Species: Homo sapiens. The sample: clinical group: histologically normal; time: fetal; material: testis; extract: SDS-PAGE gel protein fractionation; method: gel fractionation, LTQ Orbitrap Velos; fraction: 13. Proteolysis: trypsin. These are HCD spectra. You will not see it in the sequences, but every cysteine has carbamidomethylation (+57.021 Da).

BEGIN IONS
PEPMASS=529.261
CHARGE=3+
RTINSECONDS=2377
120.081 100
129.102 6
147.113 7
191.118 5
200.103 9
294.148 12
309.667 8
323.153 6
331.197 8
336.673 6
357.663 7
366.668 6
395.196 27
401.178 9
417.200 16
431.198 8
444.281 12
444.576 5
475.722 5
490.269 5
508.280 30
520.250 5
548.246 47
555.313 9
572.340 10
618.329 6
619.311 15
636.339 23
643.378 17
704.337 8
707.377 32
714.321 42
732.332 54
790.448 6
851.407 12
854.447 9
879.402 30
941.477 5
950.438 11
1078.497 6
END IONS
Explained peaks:
ion	m/z
F immonium	120.081
b6	732.332
b4	548.246
b6-H2O	714.321
y6	707.377
y4	508.280
b7	879.402
y3	395.196
y5	636.339
y6-CH4SO	643.378
y5-NH3	619.311
y2	294.148
a7	851.407
y4-CH4SO	444.281
b8	950.438
y5-CH4SO	572.340
int(AQ)	200.103
b3	401.178
y7	854.447
b7-H2O++	431.198
y3-CH4SO	331.197
a6	704.337
y5-H2O++	309.667
b6-H2O++	357.663
y1	147.113
y5-H2O	618.329
b5++	323.153
y1-H2O	129.102
b9	1078.497
y7-CH4SO	790.448
b6++	366.668
b8++	475.722
y8	941.477
a4	520.250
y4-H2O	490.269
Proposed peptide: ERDFPSFAQLTM(ox)K, confident, 99%
Modified residues: oxidation on M12
Molecular formula: C70H108N18O22S
From protein: Diphosphomevalonate decarboxylase (MVD, P53602)
Residues whose order the peaks leave open: E1-D3